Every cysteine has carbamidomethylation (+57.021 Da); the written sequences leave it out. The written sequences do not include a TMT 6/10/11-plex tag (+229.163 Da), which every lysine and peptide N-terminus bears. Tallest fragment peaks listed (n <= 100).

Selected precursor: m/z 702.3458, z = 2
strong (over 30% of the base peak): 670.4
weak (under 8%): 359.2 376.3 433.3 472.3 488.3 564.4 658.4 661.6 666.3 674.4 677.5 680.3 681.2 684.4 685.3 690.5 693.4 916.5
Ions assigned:
m/z 670.4: y5
m/z 693.4: precursor-H2O²⁺
First choice: EEM(ox)VNYFAR
Match confidence: fairly confident
Close rivals: -
Modifications: oxidation on M3
Chemical formula: C59[13C]4H95N14[15N]O19S
Precursor mass error: +1.2 ppm
Explained intensity: 79%
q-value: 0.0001
From protein: N-alpha-acetyltransferase 35, NatC auxiliary subunit (NAA35, Q5VZE5)
Protein's organism: Homo sapiens

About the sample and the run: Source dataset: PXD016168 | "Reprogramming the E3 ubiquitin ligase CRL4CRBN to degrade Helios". The sample analysed here came from Homo sapiens. Recorded for this sample: run type: fraction series; strain: Jurkat; material: cells; health: T-cell acute lymphoblastic leukemia cell line; time: 4 hours; tmt channels: vehicle (DMSO) x3, ALV1 1 µM, ALV2 1 µM; fraction: 8. Cleaved with trypsin. Fragmentation was carried out by CID, with Orbitrap Fusion Lumos as the instrument. The fragment scans are low resolution (about ±0.5 m/z).